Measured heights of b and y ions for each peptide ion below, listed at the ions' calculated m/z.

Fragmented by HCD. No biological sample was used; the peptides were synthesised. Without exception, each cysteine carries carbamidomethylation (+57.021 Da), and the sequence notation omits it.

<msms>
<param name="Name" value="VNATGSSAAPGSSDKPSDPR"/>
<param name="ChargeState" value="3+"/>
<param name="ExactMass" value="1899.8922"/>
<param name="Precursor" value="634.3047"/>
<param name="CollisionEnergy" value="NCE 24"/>
<mz_values>175.119 214.119 272.172 285.156 350.193 386.203 443.225 530.257 571.283 571.775 607.294 617.289 642.813 686.329 688.326 699.378 729.845 758.355 759.363 808.879 815.371 844.398 901.419 901.437 1142.544</mz_values>
<intensity_values>1.1 22.3 100.0 14.1 0.9 5.2 1.6 1.3 2.7 6.7 4.2 1.5 5.5 9.3 1.2 1.0 7.3 32.1 8.6 26.7 15.9 28.9 3.7 3.7 3.2</intensity_values>
<assignment>"y1" "b2" "y2" "b3" "y6^2" "b4" "b5" "b6" "y5" "y11^2" "y12^2" "b7" "y13^2" "y14^2" "b8" "y6" "y15^2" "y16^2" "b9" "y17^2" "b18^2" "y18^2" "y19^2" "y8" "y11"</assignment>
</msms>

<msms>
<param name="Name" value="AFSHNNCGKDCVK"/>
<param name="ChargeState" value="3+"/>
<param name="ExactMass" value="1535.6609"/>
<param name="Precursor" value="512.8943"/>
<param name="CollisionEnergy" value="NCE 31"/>
<mz_values>147.113 219.113 406.212 521.239 547.740 557.247 616.269 646.251 659.785 695.785 706.355 733.319 866.386 980.429 1094.472</mz_values>
<intensity_values>15.0 18.5 6.0 11.4 18.3 4.1 34.4 3.4 100.0 4.3 7.6 14.6 3.6 6.0 9.2</intensity_values>
<assignment>"y1" "b2" "y3" "y4" "y9^2" "b5" "y10^2" "b11^2" "y11^2" "b12^2" "y6" "y12^2" "y7" "y8" "y9"</assignment>
</msms>

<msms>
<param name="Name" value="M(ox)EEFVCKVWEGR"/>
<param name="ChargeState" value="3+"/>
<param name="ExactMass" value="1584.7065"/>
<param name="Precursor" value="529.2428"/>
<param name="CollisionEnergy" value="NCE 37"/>
<mz_values>175.119 232.140 277.085 361.183 387.716 406.128 467.732 517.266 547.262 553.196 590.800 646.331 655.322 774.426 934.456 1033.525 1180.593</mz_values>
<intensity_values>16.4 33.3 9.8 22.7 6.6 9.6 18.8 5.1 100.0 4.5 8.2 70.5 2.2 32.7 27.4 7.2 1.7</intensity_values>
<assignment>"y1" "y2" "b2" "y3" "y6^2" "b3" "y7^2" "y8^2" "y4" "b4" "y9^2" "y5" "y10^2" "y6" "y7" "y8" "y9"</assignment>
</msms>

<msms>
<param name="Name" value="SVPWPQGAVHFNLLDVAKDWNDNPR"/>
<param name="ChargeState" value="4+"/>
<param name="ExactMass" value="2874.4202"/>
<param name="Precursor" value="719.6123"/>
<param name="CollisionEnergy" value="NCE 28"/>
<mz_values>175.119 187.108 272.172 386.215 501.242 522.747 558.265 607.799 615.284 651.990 665.313 692.362 721.855 727.699 770.386 778.397 801.364 802.737 835.418 864.763 880.960 897.114 908.952 916.391 977.482 1027.016 1044.486 1091.045 1115.523 1203.601</mz_values>
<intensity_values>0.3 7.0 0.9 3.2 0.8 1.2 1.0 2.2 0.8 0.9 1.2 1.1 1.0 1.6 1.9 0.8 1.4 100.0 2.0 4.0 0.5 12.2 2.4 3.0 2.0 0.8 0.6 2.4 0.7 6.6</intensity_values>
<assignment>"y1" "b2" "y2" "y3" "y4" "y8^2" "y9^2" "y10^2" "y5" "y16^3" "y11^2" "b19^3" "y12^2" "y19^3" "y20^3" "y13^2" "y6" "y21^3" "y14^2" "y22^3" "b16^2" "y23^3" "y15^2" "y7" "y16^2" "y17^2" "y8" "y19^2" "y9" "y21^2"</assignment>
</msms>

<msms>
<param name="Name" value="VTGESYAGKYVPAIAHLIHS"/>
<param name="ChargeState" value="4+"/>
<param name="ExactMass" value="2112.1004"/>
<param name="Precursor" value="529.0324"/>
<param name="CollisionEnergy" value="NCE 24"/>
<mz_values>106.050 201.123 235.142 243.109 303.672 320.187 339.190 353.210 356.193 387.187 395.732 469.270 469.277 479.777 492.949 547.303 548.951 576.314 578.288 606.336 610.843 619.328 638.335 662.333 670.027 672.018 674.890 677.373 703.401 738.920 790.457 820.451 861.494 863.967 928.489 958.547 1056.500 1220.679</mz_values>
<intensity_values>0.6 20.7 0.2 1.2 1.2 0.3 1.3 0.2 0.8 0.4 1.0 1.2 1.2 9.8 0.4 0.6 0.2 4.3 0.3 2.3 0.6 3.0 100.0 0.5 0.4 62.5 0.2 2.2 1.2 1.0 0.7 0.5 0.3 1.0 0.3 2.0 1.4 0.1</intensity_values>
<assignment>"y1" "b2" "y4^2" "y2" "y5^2" "y9^3" "y6^2" "y10^3" "y3" "b4" "y7^2" "y13^3" "y4" "y9^2" "y14^3" "y15^3" "b16^3" "y16^3" "b11^2" "y5" "y11^2" "y17^3" "y18^3" "b13^2" "b19^3" "y19^3" "y12^2" "y6" "y13^2" "y14^2" "y7" "y15^2" "y8" "y16^2" "y17^2" "y9" "b10" "y11"</assignment>
</msms>

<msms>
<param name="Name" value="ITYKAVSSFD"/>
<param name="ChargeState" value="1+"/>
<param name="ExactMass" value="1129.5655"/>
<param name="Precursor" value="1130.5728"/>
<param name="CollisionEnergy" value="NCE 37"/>
<mz_values>215.139 281.113 506.297 577.334 676.403</mz_values>
<intensity_values>53.7 12.6 16.8 100.0 13.8</intensity_values>
<assignment>"b2" "y2" "b4" "b5" "b6"</assignment>
</msms>

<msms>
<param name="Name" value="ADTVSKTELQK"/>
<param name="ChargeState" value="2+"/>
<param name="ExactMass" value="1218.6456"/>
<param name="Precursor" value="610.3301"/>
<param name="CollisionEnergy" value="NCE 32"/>
<mz_values>147.113 187.071 275.171 288.119 373.724 387.187 388.255 416.706 417.240 466.774 473.248 474.219 517.298 574.812 602.314 618.346 703.362 746.441 832.405 833.473 932.541 945.489 1033.589 1073.547 1148.616</mz_values>
<intensity_values>33.0 22.7 12.8 59.7 1.6 6.5 13.4 0.9 11.3 17.2 1.7 5.9 69.9 21.6 6.9 28.5 4.3 23.2 11.7 100.0 19.5 12.2 10.1 5.1 0.8</intensity_values>
<assignment>"y1" "b2" "y2" "b3" "y6^2" "b4" "y3" "b8^2" "y7^2" "y8^2" "b9^2" "b5" "y4" "y10^2" "b6" "y5" "b7" "y6" "b8" "y7" "y8" "b9" "y9" "b10" "y10"</assignment>
</msms>

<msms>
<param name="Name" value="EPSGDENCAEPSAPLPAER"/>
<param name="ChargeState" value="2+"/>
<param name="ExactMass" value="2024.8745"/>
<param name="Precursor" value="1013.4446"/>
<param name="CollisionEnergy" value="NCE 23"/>
<mz_values>175.119 304.162 375.199 472.251 486.183 585.336 615.226 682.388 729.269 753.425 840.457 856.881 889.299 900.397 937.510 948.923 960.336 1066.553 1089.379 1137.590 1273.464 1297.620 1344.501 1411.663 1540.706 1554.638</mz_values>
<intensity_values>3.3 2.1 0.7 27.5 0.6 0.7 0.7 29.3 1.3 7.0 1.6 0.8 1.3 3.9 100.0 2.5 2.4 10.2 19.9 5.0 1.6 3.9 3.2 2.4 0.7 2.0</intensity_values>
<assignment>"y1" "y2" "y3" "y4" "b5" "y5" "b6" "y6" "b7" "y7" "y8" "y16^2" "b8" "y17^2" "y9" "y18^2" "b9" "y10" "b10" "y11" "b12" "y12" "b13" "y13" "y14" "b15"</assignment>
</msms>

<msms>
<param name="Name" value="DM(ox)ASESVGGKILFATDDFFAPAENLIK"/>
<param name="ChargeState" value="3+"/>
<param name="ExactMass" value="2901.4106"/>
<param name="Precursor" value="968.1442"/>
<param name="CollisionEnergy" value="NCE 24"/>
<mz_values>147.113 260.197 263.070 334.107 373.281 392.732 421.139 428.250 487.324 501.785 546.255 575.319 602.798 637.213 676.332 687.404 711.850 736.282 740.870 762.374 776.388 784.456 793.303 819.888 849.922 855.493 877.401 906.464 950.935 978.420 1002.562 1024.469 1055.565 1059.988 1084.075 1091.504 1133.609 1149.630 1204.588 1241.647 1264.657 1285.163 1320.681 1351.656 1379.684 1422.693 1480.732 1551.769 1698.837</mz_values>
<intensity_values>5.6 3.1 12.4 8.7 1.7 6.7 5.3 2.0 6.2 1.2 2.4 1.3 2.9 2.7 4.9 5.8 9.9 5.3 3.1 5.7 3.2 100.0 2.5 5.1 3.5 59.9 22.8 1.8 18.3 2.7 49.5 8.9 1.9 11.3 8.2 6.5 1.8 9.3 13.2 2.3 10.0 2.5 3.6 8.7 8.1 4.9 5.5 2.8 1.4</intensity_values>
<assignment>"y1" "y2" "b2" "b3" "y3" "y7^2" "b4" "y8^2" "y4" "y9^2" "b11^2" "y10^2" "b12^2" "b6" "b13^2" "y6" "b14^2" "b7" "y13^2" "b15^2" "y14^2" "y7" "b8" "b16^2" "y15^2" "y8" "b17^2" "y16^2" "b18^2" "b10" "y9" "b19^2" "y19^2" "b20^2" "y20^2" "b11" "y21^2" "y10" "b12" "y23^2" "y11" "y24^2" "y25^2" "b13" "y12" "b14" "y13" "y14" "y15"</assignment>
</msms>

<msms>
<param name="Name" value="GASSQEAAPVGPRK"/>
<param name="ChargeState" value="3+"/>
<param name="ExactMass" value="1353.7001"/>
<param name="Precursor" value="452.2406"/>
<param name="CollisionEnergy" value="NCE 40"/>
<mz_values>129.066 147.113 216.098 229.148 303.130 327.208 362.727 398.245 400.267 457.288 462.767 556.357 560.231 653.409 724.446 795.484 924.526 1052.585</mz_values>
<intensity_values>30.5 7.6 20.4 2.0 4.1 37.9 8.4 2.1 9.6 60.0 2.4 27.0 1.9 100.0 25.8 28.0 17.6 1.7</intensity_values>
<assignment>"b2" "y1" "b3" "y4^2" "b4" "y6^2" "y7^2" "y8^2" "y3" "y4" "y9^2" "y5" "b6" "y6" "y7" "y8" "y9" "y10"</assignment>
</msms>

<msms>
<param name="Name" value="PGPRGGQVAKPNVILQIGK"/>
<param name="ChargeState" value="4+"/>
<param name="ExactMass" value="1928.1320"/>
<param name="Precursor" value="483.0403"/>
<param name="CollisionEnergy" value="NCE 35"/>
<mz_values>147.113 155.081 159.113 204.134 233.132 317.218 325.672 375.206 408.235 410.725 420.239 427.275 445.277 457.933 474.772 491.308 495.628 522.278 523.299 558.361 580.320 592.360 611.367 629.854 640.408 650.337 671.445 686.396 742.938 749.405 770.513 806.968 820.442 948.537 981.609</mz_values>
<intensity_values>65.8 31.6 11.6 100.0 14.6 61.8 24.9 16.7 5.7 17.4 21.2 5.9 25.3 9.3 14.7 31.7 9.4 9.0 10.7 85.8 25.7 38.2 70.3 88.7 8.6 25.6 50.1 40.0 23.6 13.3 13.4 10.2 23.6 11.6 27.7</intensity_values>
<assignment>"y1" "b2" "y3^2" "y2" "b5^2" "y3" "b7^2" "b8^2" "b4" "b9^2" "b13^3" "y12^3" "y4" "b14^3" "b10^2" "y9^2" "b15^3" "b6" "b11^2" "y5" "b12^2" "y17^3" "y18^3" "b13^2" "y12^2" "b7" "y6" "b14^2" "b15^2" "b8" "y7" "b16^2" "b9" "b10" "y9"</assignment>
</msms>

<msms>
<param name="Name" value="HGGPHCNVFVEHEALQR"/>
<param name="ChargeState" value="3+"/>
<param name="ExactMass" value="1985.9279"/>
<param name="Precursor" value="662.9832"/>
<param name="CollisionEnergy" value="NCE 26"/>
<mz_values>175.119 195.088 252.109 303.178 323.629 377.204 380.651 430.185 441.725 487.299 491.259 503.719 553.253 616.341 617.775 686.304 750.826 753.400 786.344 819.894 842.886 859.363 868.420 882.443 896.931 906.915 925.442 981.511 1105.500 1128.580 1234.542</mz_values>
<intensity_values>20.7 34.4 6.3 7.9 5.7 30.6 23.4 100.0 22.1 25.8 10.9 62.4 24.1 55.6 40.7 37.9 35.8 58.1 17.8 8.4 10.1 8.7 16.7 51.6 70.6 9.8 58.6 37.0 10.9 10.7 11.1</intensity_values>
<assignment>"y1" "b2" "b3" "y2" "b6^2" "y6^2" "b7^2" "b8^2" "y7^2" "y4" "y8^2" "b9^2" "b10^2" "y5" "b11^2" "b12^2" "b13^2" "y6" "b14^2" "y13^2" "b15^2" "b8" "y14^2" "y7" "y15^2" "b16^2" "y16^2" "y8" "b10" "y9" "b11"</assignment>
</msms>

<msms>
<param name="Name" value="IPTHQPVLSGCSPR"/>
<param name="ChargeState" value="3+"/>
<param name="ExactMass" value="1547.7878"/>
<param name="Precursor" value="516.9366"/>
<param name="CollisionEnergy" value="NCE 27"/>
<mz_values>175.119 211.144 260.121 272.172 288.632 289.158 332.148 337.685 359.204 387.219 388.690 443.761 449.251 486.750 519.234 576.256 619.309 663.288 669.833 674.362 687.845 718.359 773.430 776.372 875.440 886.515 972.493 1100.552</mz_values>
<intensity_values>2.4 3.5 4.5 7.6 2.3 9.2 8.8 17.4 10.8 35.5 6.0 4.9 3.9 6.2 13.5 37.0 3.7 100.0 5.5 1.2 1.2 36.2 35.4 76.9 3.1 8.2 16.2 2.9</intensity_values>
<assignment>"y1" "b2" "y4^2" "y2" "y5^2" "b5^2" "y6^2" "b6^2" "y3" "b7^2" "y7^2" "b8^2" "b4" "y9^2" "y4" "y5" "y11^2" "y6" "y12^2" "b6" "b13^2" "y13^2" "b7" "y7" "y8" "b8" "y9" "y10"</assignment>
</msms>